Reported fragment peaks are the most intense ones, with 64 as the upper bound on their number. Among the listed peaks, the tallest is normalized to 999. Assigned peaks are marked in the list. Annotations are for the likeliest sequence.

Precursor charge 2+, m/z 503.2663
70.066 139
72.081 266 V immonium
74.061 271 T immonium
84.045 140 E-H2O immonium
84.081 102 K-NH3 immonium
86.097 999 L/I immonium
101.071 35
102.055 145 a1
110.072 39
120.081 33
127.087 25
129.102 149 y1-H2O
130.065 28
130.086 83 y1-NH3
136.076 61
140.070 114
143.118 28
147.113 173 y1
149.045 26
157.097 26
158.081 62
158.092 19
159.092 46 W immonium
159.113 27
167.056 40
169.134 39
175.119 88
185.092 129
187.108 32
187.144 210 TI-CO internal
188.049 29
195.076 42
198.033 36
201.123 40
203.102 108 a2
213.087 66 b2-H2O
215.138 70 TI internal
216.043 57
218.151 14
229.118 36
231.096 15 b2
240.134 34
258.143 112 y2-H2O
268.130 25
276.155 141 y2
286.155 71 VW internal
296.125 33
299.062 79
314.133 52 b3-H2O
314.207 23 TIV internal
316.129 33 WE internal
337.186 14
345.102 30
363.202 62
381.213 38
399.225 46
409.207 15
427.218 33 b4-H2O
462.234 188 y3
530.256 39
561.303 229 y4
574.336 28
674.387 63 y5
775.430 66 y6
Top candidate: ETTIVWEK (prob. 99%)
Modifications: none
Calculated mass: 1004.5179 Da
Precursor mass error: +0.2 ppm
Backbone bonds with an ion: 6 of 7
Observed mass: 1004.518 Da

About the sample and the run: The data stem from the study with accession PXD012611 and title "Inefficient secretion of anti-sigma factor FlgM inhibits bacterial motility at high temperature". Source organism: Escherichia coli. Experimental condition: run type: fraction series; material: cells; pool: peptides of all growth temperatures (37°C and 42°C); extract: high pH reversed-phase peptide fraction. Proteolytic enzyme: trypsin. What were the spectra measured on? Q Exactive.